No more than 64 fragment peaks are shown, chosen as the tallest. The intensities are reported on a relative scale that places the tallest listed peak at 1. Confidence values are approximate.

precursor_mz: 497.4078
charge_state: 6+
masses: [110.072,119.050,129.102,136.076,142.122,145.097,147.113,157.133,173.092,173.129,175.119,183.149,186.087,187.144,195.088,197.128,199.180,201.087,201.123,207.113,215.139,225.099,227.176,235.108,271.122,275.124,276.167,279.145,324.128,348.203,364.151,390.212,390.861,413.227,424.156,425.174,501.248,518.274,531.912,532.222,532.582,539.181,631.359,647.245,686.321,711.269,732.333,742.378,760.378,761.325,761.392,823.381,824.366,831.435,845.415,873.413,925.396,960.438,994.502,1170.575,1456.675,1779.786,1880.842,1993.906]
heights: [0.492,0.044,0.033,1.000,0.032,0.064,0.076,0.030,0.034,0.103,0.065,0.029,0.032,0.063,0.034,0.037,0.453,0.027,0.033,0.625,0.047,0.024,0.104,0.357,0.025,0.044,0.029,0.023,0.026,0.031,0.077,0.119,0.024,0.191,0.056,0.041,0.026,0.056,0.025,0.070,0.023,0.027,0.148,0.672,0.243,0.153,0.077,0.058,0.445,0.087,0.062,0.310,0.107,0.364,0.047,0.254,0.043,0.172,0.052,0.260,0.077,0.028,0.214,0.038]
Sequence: MREDDLLIITADHGNDPIHHGTDHTR
Probability: 99%
Modifications: none; Molecular formula: C124H195N41O43S; Calculated monoisotopic mass: 2978.4053 Da; Precursor error: -0.7 ppm; Intensity explained: 56%; Backbone bonds with an ion: 15 of 25; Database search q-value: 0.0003; Protein match: Phosphopentomutase (drm, P46353); Neutral mass: 2978.403 Da
Annotated peaks: y1 175.119 | y2 276.167 | y3 413.227 | y3++ 207.113 | y6 686.321 | y7 823.381 | y8 960.438 | y10 1170.575 | y10+++ 390.861 | y13 1456.675 | y14+++ 531.912 | y16 1779.786 | y17 1880.842 | y18 1993.906 | b4 532.222 | b5 647.245 | b5++ 324.128 | b7 873.413 | b2-NH3 271.122 | a7 845.415 | internal TA-CO 145.097 | internal TA 173.092 | internal IT-CO 187.144 | internal HG 195.088 | internal IT-H2O 197.128 | internal LL-CO 199.180 | internal IT 215.139 | internal LL 227.176 | internal HH 275.124 | internal PIH 348.203 | internal DHGN 424.156 | immonium H 110.072

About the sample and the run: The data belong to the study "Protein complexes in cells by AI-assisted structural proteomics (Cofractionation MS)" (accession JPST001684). Sample organism: Bacillus subtilis subsp. subtilis str. 168. Sample details: strain: 168. Proteolysis was carried out with trypsin. The experiment used Q Exactive as its mass spectrometer.